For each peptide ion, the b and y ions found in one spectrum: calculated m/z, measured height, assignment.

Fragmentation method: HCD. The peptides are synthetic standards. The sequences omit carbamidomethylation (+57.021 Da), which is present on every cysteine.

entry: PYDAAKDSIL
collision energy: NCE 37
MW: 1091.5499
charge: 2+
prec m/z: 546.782
Mass,abundance (%),ion
132.102,52.0,y1
245.186,10.0,y2
261.123,61.0,b2
376.150,100.0,b3
381.177,17.0,b7^2
424.693,26.0,b8^2
447.187,42.0,b4
518.225,32.0,b5
575.340,38.0,y5
646.377,9.0,y6
717.414,19.0,y7
761.346,19.0,b7
832.441,36.0,y8
848.378,31.0,b8
961.463,4.0,b9
995.504,26.0,y9

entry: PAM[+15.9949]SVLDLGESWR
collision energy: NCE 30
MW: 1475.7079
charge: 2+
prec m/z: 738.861
Mass,abundance (%),ion
169.097,28.0,b2
175.119,8.0,y1
316.133,39.0,b3
361.198,7.0,y2
403.165,17.0,b4
448.230,14.0,y3
502.233,9.0,b5
577.273,5.0,y4
615.317,6.0,b6
634.294,31.0,y5
654.816,3.0,y11^2
730.344,8.0,b7
747.378,52.0,y6
862.405,54.0,y7
975.489,100.0,y8
1074.558,23.0,y9
1161.590,52.0,y10
1308.625,12.0,y11
1379.662,9.0,y12

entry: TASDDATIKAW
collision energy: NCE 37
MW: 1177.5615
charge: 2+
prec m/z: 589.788
Mass,abundance (%),ion
173.092,100.0,b2
205.097,32.0,y1
260.124,10.0,b3
276.134,21.0,y2
375.151,6.0,b4
404.229,81.0,y3
490.178,28.0,b5
517.313,17.0,y4
561.215,4.0,b6
618.361,13.0,y5
689.398,8.0,y6
804.425,7.0,y7
919.452,3.0,y8
974.479,2.0,b10
1006.484,10.0,y9

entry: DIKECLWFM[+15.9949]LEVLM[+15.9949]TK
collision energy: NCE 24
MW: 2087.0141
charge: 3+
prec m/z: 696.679
Mass,abundance (%),ion
147.113,2.0,y1
229.118,11.0,b2
248.160,12.0,y2
357.213,3.0,b3
395.196,26.0,y3
425.241,10.0,y7^2
473.229,29.0,b7^2
486.256,7.0,b4
498.759,30.0,y8^2
508.280,44.0,y4
546.763,25.0,b8^2
572.293,64.0,y9^2
607.348,60.0,y5
620.280,54.0,b9^2
646.286,14.0,b5
665.333,19.0,y10^2
676.823,11.0,b10^2
721.875,3.0,y11^2
736.391,98.0,y6
741.344,19.0,b11^2
759.371,57.0,b6
790.878,7.0,b12^2
849.475,100.0,y7
866.411,8.0,y13^2
920.938,3.0,b14^2
930.459,31.0,y14^2
945.450,61.0,b7
996.510,64.0,y8
1092.518,29.0,b8
1143.579,37.0,y9
1239.554,17.0,b9

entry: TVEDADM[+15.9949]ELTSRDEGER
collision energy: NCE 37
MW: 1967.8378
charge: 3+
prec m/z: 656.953
Mass,abundance (%),ion
175.119,87.8,y1
181.095,7.3,y3^2
201.123,97.6,b2
361.183,43.9,y3
424.696,9.8,y7^2
475.220,19.5,y8^2
490.226,100.0,y4
531.762,48.8,y9^2
596.284,24.4,y10^2
605.253,14.6,y5
669.801,34.2,y11^2
727.315,12.2,y12^2
762.833,14.6,y13^2
820.347,26.8,y14^2
884.868,61.0,y15^2

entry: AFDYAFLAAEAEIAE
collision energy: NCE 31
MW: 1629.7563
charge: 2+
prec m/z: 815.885
Mass,abundance (%),ion
148.060,74.0,y1
219.098,100.0,y2
334.140,37.0,b3
497.203,18.0,b4
532.261,11.0,y5
568.240,28.0,b5
715.309,28.0,b6
732.341,13.0,y7
828.393,21.0,b7
899.430,27.0,b8
970.467,16.0,b9
1099.510,23.0,b10
1170.547,14.0,b11
1299.589,12.0,b12

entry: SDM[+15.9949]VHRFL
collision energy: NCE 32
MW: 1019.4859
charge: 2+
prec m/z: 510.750
Mass,abundance (%),ion
132.102,6.0,y1
203.066,23.0,b2
279.170,7.0,y2
286.669,13.0,y4^2
336.203,9.0,y5^2
350.102,25.0,b3
371.669,16.0,b6^2
409.721,22.0,y6^2
435.271,39.0,y3
467.234,13.0,y7^2
572.330,100.0,y4
586.229,3.0,b5
671.399,46.0,y5
742.330,6.0,b6
818.434,8.0,y6

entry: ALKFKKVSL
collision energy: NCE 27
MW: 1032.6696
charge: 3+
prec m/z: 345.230
Mass,abundance (%),ion
132.102,23.0,y1
185.128,10.0,b2
219.134,27.0,y2
313.223,2.0,b3
318.202,2.0,y3
361.234,7.0,y6^2
408.279,8.0,b7^2
425.281,100.0,y7^2
446.297,24.0,y4
451.795,6.0,b8^2
460.292,4.0,b4
481.823,75.0,y8^2
574.392,22.0,y5
588.387,1.0,b5
716.482,2.0,b6
721.461,59.0,y6
849.556,11.0,y7